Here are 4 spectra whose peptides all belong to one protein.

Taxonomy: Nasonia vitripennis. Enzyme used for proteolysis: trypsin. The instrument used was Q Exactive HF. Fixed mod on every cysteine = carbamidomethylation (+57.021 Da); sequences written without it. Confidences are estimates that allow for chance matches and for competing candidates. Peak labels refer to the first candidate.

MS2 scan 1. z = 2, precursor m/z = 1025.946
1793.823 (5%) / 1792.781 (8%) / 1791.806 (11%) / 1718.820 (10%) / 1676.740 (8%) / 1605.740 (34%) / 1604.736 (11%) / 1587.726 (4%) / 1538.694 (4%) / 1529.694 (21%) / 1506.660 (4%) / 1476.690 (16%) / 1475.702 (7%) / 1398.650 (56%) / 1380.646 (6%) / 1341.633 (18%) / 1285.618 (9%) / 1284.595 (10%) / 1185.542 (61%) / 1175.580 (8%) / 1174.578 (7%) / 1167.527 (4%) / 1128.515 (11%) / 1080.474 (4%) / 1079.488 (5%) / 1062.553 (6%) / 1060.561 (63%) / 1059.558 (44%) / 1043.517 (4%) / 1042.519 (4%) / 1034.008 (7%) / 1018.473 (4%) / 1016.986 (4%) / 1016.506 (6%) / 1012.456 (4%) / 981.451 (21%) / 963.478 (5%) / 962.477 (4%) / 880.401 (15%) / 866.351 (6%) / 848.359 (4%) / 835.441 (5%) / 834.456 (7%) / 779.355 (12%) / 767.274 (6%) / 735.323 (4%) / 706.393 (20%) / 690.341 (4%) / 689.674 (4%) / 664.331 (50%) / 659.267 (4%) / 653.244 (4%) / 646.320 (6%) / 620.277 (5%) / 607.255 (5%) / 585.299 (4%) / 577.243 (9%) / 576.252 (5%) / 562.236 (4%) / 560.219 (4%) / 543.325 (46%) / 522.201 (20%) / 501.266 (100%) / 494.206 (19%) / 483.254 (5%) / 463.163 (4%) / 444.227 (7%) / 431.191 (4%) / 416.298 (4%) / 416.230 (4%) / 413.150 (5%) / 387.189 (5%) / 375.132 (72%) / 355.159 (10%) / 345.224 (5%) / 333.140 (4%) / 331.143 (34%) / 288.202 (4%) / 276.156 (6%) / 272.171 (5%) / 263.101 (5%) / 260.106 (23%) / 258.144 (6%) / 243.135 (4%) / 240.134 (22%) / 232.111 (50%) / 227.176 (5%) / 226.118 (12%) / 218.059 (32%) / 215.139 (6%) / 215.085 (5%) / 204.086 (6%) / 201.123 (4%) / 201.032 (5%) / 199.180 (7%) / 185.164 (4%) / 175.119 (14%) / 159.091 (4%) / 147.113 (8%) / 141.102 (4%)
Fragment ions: 147.113 -> y1 +K; 276.156 -> y2 +E; 501.266 -> y4 +PQ; 664.331 -> y5 +Y; 779.355 -> y6 +D; 880.401 -> y7 +T; 981.451 -> y8 +T; 1128.515 -> y9 +F; 1185.542 -> y10 +G; 1284.595 -> y11 +V; 1341.633 -> y12 +G; 1398.650 -> y13 +G; 1529.694 -> y14 +M; 1676.740 -> y15 +F; 1791.806 -> y16 +D; 260.106 -> b2 +CV; 375.132 -> b3 +D; 522.201 -> b4 +F; 653.244 -> b5 +M; 767.274 -> b7 +GG; 866.351 -> b8 +V; 258.144 -> y2-H2O; 387.189 -> y3-NH3; 483.254 -> y4-H2O; 646.320 -> y5-H2O; 1167.527 -> y10-H2O; 1380.646 -> y13-H2O; 232.111 -> a2; 494.206 -> a4; 226.118 -> PQ internal; 263.101 -> DF internal; 355.159 -> PQE internal
Candidate: CVDFMGGVGFTTDYPQEK
Probability correct: 99%

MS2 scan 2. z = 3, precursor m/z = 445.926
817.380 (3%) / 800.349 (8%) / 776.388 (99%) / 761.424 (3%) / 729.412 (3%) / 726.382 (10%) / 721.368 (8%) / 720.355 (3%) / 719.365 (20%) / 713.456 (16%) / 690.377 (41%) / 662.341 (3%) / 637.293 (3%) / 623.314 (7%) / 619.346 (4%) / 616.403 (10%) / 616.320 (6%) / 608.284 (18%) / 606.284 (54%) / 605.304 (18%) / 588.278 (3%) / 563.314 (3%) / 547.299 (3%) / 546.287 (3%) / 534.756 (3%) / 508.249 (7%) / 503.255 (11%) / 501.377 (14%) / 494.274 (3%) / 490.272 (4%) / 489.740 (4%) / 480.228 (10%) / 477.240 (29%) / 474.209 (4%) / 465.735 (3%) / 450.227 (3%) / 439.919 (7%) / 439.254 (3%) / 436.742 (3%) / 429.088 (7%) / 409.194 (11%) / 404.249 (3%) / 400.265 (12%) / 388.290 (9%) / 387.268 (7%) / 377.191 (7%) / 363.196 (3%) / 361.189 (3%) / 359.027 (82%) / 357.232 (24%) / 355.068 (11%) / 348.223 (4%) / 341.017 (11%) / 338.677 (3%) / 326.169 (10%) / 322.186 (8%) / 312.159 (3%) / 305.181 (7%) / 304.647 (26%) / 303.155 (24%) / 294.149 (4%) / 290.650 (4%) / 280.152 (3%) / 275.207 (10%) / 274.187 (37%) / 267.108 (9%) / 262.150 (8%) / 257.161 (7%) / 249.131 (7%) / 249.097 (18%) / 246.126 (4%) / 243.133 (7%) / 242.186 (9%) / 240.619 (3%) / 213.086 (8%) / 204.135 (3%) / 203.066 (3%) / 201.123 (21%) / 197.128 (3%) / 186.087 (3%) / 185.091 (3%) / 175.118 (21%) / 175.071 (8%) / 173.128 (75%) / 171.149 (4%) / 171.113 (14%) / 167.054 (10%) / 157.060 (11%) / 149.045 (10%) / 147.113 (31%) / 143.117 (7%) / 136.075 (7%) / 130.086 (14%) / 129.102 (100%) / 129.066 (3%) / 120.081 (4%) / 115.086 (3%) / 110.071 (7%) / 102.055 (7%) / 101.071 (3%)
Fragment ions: 147.113 -> y1 +K; 275.207 -> y2 +K; 388.290 -> y3 +L; 501.377 -> y4 +L; 616.403 -> y5 +D; 713.456 -> y6 +P; 357.232 -> y6(2+); 267.108 -> b2 +EH; 623.314 -> b5 +KID; 312.159 -> b5(2+); 720.355 -> b6 +P; 129.102 -> y1-H2O; 130.086 -> y1-NH3; 348.223 -> y6-H2O(2+); 249.097 -> b2-H2O; 377.191 -> b3-H2O; 490.272 -> b4-H2O; 605.304 -> b5-H2O; 606.284 -> b5-NH3; 303.155 -> b5-H2O(2+); 817.380 -> b7-H2O; 409.194 -> b7-H2O(2+); 465.735 -> b8-H2O(2+); 102.055 -> a1; 439.919 -> precursor-H2O(3+); 326.169 -> IDP internal; 439.254 -> PDLL internal; 494.274 -> HKID internal; 110.071 -> immonium H
Candidate: EHKIDPDLLKK
Probability correct: 99%

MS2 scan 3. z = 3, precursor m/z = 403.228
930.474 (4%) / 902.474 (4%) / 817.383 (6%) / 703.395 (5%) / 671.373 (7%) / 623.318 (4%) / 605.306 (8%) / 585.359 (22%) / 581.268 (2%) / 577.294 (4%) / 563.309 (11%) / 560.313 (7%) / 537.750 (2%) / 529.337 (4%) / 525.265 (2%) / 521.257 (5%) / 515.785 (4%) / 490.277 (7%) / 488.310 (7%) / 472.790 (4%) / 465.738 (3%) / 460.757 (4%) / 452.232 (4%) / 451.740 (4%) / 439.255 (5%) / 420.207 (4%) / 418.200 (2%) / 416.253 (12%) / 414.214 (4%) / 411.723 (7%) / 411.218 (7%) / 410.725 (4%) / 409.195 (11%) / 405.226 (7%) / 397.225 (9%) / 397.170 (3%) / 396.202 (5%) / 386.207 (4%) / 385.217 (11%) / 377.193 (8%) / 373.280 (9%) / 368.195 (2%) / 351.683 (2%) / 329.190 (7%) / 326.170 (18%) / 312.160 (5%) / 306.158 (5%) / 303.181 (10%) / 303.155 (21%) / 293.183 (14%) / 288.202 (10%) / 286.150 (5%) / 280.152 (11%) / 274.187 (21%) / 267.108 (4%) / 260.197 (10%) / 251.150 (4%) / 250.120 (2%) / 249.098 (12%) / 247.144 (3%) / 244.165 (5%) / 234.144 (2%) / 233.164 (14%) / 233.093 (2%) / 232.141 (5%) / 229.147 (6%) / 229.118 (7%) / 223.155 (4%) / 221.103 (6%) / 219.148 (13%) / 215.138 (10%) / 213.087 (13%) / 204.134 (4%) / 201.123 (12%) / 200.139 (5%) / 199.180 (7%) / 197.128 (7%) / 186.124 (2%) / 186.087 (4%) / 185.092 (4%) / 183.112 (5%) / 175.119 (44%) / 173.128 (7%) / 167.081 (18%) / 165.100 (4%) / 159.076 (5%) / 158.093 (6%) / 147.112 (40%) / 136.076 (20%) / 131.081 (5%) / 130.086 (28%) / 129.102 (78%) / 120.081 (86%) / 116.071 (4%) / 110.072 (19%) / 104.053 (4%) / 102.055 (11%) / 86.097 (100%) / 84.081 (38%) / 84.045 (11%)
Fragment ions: 147.112 -> y1 +K; 260.197 -> y2 +L; 373.280 -> y3 +L; 488.310 -> y4 +D; 585.359 -> y5 +P; 293.183 -> y5(2+); 267.108 -> b2 +EH; 623.318 -> b5 +KID; 312.160 -> b5(2+); 418.200 -> b7(2+) +PD; 129.102 -> y1-H2O; 130.086 -> y1-NH3; 249.098 -> b2-H2O; 377.193 -> b3-H2O; 490.277 -> b4-H2O; 605.306 -> b5-H2O; 303.155 -> b5-H2O(2+); 351.683 -> b6-H2O(2+); 817.383 -> b7-H2O; 409.195 -> b7-H2O(2+); 930.474 -> b8-H2O; 465.738 -> b8-H2O(2+); 102.055 -> a1; 397.225 -> precursor-H2O(3+); 326.170 -> IDP internal; 439.255 -> PDLL internal; 84.045 -> immonium E-H2O; 84.081 -> immonium K-NH3; 86.097 -> immonium L/I; 110.072 -> immonium H
Candidate: EHKIDPDLLK
Probability correct: 99%

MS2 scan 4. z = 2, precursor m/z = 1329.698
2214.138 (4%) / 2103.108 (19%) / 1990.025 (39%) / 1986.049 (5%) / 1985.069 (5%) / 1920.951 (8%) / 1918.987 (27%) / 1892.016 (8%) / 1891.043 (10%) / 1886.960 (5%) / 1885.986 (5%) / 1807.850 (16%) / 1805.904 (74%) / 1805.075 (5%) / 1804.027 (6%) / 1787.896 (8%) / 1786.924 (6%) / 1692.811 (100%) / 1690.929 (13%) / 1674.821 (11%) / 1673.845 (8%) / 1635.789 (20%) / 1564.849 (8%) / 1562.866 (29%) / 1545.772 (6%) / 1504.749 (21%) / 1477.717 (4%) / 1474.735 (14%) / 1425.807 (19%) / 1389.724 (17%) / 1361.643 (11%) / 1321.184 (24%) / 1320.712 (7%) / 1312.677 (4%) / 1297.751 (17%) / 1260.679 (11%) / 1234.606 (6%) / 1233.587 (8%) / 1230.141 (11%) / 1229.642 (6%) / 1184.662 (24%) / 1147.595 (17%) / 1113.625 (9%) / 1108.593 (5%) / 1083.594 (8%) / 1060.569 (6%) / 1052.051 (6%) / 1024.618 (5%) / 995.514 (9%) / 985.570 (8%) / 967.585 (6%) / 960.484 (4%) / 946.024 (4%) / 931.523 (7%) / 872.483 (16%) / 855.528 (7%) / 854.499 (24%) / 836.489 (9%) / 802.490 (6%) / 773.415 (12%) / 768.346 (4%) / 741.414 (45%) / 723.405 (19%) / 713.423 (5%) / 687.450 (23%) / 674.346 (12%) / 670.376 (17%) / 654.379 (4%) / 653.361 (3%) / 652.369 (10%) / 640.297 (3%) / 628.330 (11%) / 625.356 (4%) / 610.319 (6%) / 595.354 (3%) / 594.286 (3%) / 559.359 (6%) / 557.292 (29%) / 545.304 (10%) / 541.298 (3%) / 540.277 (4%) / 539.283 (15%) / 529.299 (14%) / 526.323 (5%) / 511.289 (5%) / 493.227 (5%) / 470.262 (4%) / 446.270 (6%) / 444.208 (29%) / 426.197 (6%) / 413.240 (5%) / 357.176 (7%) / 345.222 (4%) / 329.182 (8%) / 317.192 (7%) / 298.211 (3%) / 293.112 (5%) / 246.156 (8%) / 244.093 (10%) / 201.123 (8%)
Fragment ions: 246.156 -> y2 +AR; 317.192 -> y3 +A; 545.304 -> y5 +VE; 674.346 -> y6 +E; 773.415 -> y7 +V; 872.483 -> y8 +V; 985.570 -> y9 +I; 1113.625 -> y10 +Q; 1184.662 -> y11 +A; 1297.751 -> y12 +I; 1425.807 -> y13 +Q; 1562.866 -> y14 +H; 1690.929 -> y15 +Q; 1804.027 -> y16 +L; 1891.043 -> y17 +S; 946.024 -> y17(2+); 1083.594 -> y19(2+) +FQ; 1229.642 -> y21(2+) +YE; 201.123 -> b2 +SI; 493.227 -> b4 +YE; 640.297 -> b5 +F; 768.346 -> b6 +Q; 1233.587 -> b10; 1361.643 -> b11 +Q; 1474.735 -> b12 +I; 1545.772 -> b13 +A; 1673.845 -> b14 +Q; 1786.924 -> b15 +I; 1885.986 -> b16 +V; 1985.069 -> b17 +V; 1320.712 -> precursor-H2O(2+); 1321.184 -> precursor-NH3(2+); 1230.141 -> y21(2+) isotope
Candidate: SIYEFQSLQHQIAQIVVEVEAAR
Probability correct: 99%
Probable co-eluting peptide: SLQDIIAILGMDELSEEDKLTVAR (2+, m/z 1330.20): 329.182 -> b3; 345.222 -> y3; 444.208 -> b4; 446.270 -> y4; 557.292 -> b5; 559.359 -> y5; 670.376 -> b6; 687.450 -> y6; 741.414 -> b7; 854.499 -> b8; 931.523 -> y8; 967.585 -> b9; 1060.569 -> y9; 1147.595 -> y10; 1260.679 -> y11; 1389.724 -> y12; 1504.749 -> y13; 1635.789 -> y14; 1692.811 -> y15; 1805.904 -> y16; 1918.987 -> y17; 1990.025 -> y18; 2103.108 -> y19

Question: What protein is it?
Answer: Short/branched chain specific acyl-CoA dehydrogenase, mitochondrial (A0A7M7G5K5).

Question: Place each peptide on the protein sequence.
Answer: EHKIDPDLLK (69-78), EHKIDPDLLKK (69-79), SIYEFQSLQHQIAQIVVEVEAAR (308-330), CVDFMGGVGFTTDYPQEK (368-385).

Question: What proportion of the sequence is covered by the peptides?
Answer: Coverage = 52/416 residues = 12%.